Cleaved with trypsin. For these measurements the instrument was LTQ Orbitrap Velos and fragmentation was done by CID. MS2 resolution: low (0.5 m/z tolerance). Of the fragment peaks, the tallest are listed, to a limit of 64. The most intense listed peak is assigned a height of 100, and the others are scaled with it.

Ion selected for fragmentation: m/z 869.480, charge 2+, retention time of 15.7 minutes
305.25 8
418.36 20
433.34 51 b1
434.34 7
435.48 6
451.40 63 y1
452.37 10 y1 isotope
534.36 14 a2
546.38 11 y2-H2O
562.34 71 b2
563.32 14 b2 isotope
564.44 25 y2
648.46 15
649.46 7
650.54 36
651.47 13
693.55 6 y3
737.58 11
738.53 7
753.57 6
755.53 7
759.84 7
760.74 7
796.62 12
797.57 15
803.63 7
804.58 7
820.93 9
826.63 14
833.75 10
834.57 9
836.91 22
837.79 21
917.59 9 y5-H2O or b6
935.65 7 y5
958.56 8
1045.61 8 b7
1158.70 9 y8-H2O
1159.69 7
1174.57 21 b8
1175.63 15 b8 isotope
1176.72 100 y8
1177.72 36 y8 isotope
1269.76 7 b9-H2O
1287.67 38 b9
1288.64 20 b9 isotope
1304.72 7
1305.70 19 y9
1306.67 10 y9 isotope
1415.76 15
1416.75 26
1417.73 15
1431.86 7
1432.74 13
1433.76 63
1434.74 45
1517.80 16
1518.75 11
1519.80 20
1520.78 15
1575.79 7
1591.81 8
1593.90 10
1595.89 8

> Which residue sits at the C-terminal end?
Lysine, i.e. K.

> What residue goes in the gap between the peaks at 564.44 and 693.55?
The gap is 129.11, which matches glutamate (E), residue mass 129.04.

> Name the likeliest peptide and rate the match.
(+304.21)-QEPGSNQEIK(+304.21), almost certain, 99%

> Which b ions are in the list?
b1, b2, b7, b8 and b9.

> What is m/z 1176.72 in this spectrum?
m/z 1176.72 is y8: the last 8 residues (PGSNQEIK), charge 1+.